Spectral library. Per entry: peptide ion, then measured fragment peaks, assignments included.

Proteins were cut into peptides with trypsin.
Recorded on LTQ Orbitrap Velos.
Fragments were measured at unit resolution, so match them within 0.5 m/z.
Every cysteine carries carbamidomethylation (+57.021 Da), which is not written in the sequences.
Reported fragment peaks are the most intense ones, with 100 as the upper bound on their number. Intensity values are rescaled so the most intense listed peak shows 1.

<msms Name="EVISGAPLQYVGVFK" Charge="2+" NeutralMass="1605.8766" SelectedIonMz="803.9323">
<mz>294.20 413.32 414.40 426.32 444.27 450.32 451.34 468.29 512.34 525.75 526.37 529.32 539.36 549.41 557.35 558.34 569.42 600.44 601.38 627.58 633.49 654.43 662.66 670.50 671.46 672.46 673.48 676.75 677.55 690.09 710.56 712.54 713.53 718.55 727.44 729.29 730.34 731.47 735.46 736.62 739.60 746.62 749.55 751.59 757.37 758.45 759.46 760.50 766.67 767.51 768.60 770.69 771.70 772.63 773.60 774.57 775.63 776.67 777.49 778.60 779.72 780.79 781.68 782.54 783.33 784.64 785.65 786.60 787.43 788.30 789.33 790.67 791.76 792.73 794.00 795.08 830.54 840.58 895.55 905.59 917.76 919.42 937.55 954.65 1006.56 1034.65 1038.57 1050.61 1051.62 1058.56 1121.66 1122.67 1157.63 1178.68 1179.67 1208.73 1265.70 1266.71 1313.73 1314.69</mz>
<intensity>0.05 0.10 0.06 0.04 0.08 0.15 0.03 0.05 0.03 0.04 0.03 0.05 0.13 0.05 0.19 0.04 0.03 0.03 0.04 0.03 0.09 0.05 0.03 0.03 0.11 0.17 0.04 0.08 0.04 0.29 0.03 0.17 0.04 0.03 0.03 0.05 0.03 0.03 0.04 0.03 0.03 0.03 0.05 0.04 0.03 0.04 0.08 0.04 0.03 0.07 0.08 0.05 0.03 0.05 0.04 0.03 0.05 0.03 0.04 0.04 0.04 0.04 0.06 0.03 0.03 0.10 0.19 0.13 0.06 0.03 0.05 0.06 0.09 0.03 0.12 0.04 0.04 0.06 0.04 0.04 0.03 0.03 0.04 0.03 0.04 0.04 0.06 1.00 0.39 0.03 0.11 0.04 0.07 0.16 0.06 0.04 0.20 0.09 0.07 0.03</intensity>
<annotation>"y2+" "" "" "" "" "y4+" "y4+ isotope" "b5-H2O+" "" "" "" "a6+" "b6-H2O+" "y5+" "b6+" "b6+ isotope" "" "" "" "" "y12++" "b7+" "" "" "" "" "" "" "" "y13++" "" "y6+" "y6+ isotope" "" "" "" "" "" "" "" "" "" "" "" "" "" "" "" "" "b8+" "" "" "" "" "" "" "" "" "" "" "" "" "" "" "" "" "" "" "" "" "" "" "" "" "" "" "" "y7+" "b9+" "" "" "" "" "" "" "" "" "y9+" "y9+ isotope" "b10+" "y10+" "y10+ isotope" "b11+" "y11+" "y11+ isotope" "" "y12+" "y12+ isotope" "b13+" "b13+ isotope"</annotation>
</msms>
How sure: highly likely

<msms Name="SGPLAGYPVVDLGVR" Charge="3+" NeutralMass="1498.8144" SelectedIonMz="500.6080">
<mz>175.10 201.15 215.18 229.17 272.25 274.17 280.28 327.33 329.77 331.26 332.35 355.24 371.42 372.33 385.29 399.22 403.32 407.95 411.27 421.72 422.43 426.34 427.92 429.01 430.26 436.25 440.47 442.54 443.61 444.40 445.41 451.91 452.74 455.27 456.39 457.48 465.36 470.59 471.44 472.37 473.36 476.89 478.07 479.00 481.33 482.38 483.35 484.45 485.57 488.43 489.52 490.59 491.57 492.56 509.47 516.45 528.71 529.40 538.01 549.71 559.34 560.35 571.58 572.52 573.54 585.47 586.40 598.69 604.55 614.03 617.26 628.42 629.48 631.52 634.86 635.68 636.61 642.60 643.57 644.57 645.50 646.41 647.40 658.43 659.48 663.62 677.27 678.24 683.65 702.49 743.42 744.40 757.56 842.48 843.45 854.63 868.55 941.63 1056.57 1057.63</mz>
<intensity>0.13 0.11 0.06 0.08 0.06 0.13 0.07 0.09 0.35 1.00 0.09 0.13 0.09 0.24 0.07 0.06 0.10 0.27 0.12 0.34 0.10 0.32 0.97 0.11 0.06 0.07 0.06 0.06 0.06 0.27 0.09 0.07 0.14 0.07 0.09 0.11 0.13 0.10 0.65 0.14 0.08 0.08 0.07 0.09 0.22 0.41 0.31 0.28 0.11 0.11 0.08 0.23 0.23 0.09 0.12 0.08 0.10 0.08 0.25 0.09 0.95 0.18 0.08 0.08 0.22 0.69 0.07 0.06 0.09 0.23 0.06 0.14 0.06 0.06 0.28 0.30 0.08 0.07 0.13 0.09 0.06 0.57 0.13 0.85 0.21 0.08 0.07 0.11 0.06 0.06 0.25 0.09 0.08 0.50 0.15 0.09 0.07 0.06 0.32 0.14</intensity>
<annotation>"y1+" "" "" "" "" "y2+" "y5++" "" "y6++" "y3+" "" "b4+" "" "b8++" "" "" "" "" "" "b9++" "" "b5+ or y4-H2O+" "y8++" "" "" "" "" "" "" "y4+" "y4+ isotope" "" "" "a6+" "" "" "" "" "b10++" "" "" "" "" "" "" "" "" "" "" "" "" "" "" "" "y9++" "" "" "" "y10++" "" "y5+" "y5+ isotope" "" "" "y11++" "b12++" "" "" "" "b13++" "" "" "" "" "" "" "" "" "" "" "" "b7+" "b7+ isotope" "y6+" "y6+ isotope" "b14++" "" "" "" "" "b8+" "b8+ isotope" "y7+" "b9+" "b9+ isotope" "y8+" "" "b10+" "b11+" "b11+ isotope"</annotation>
</msms>
How sure: almost certain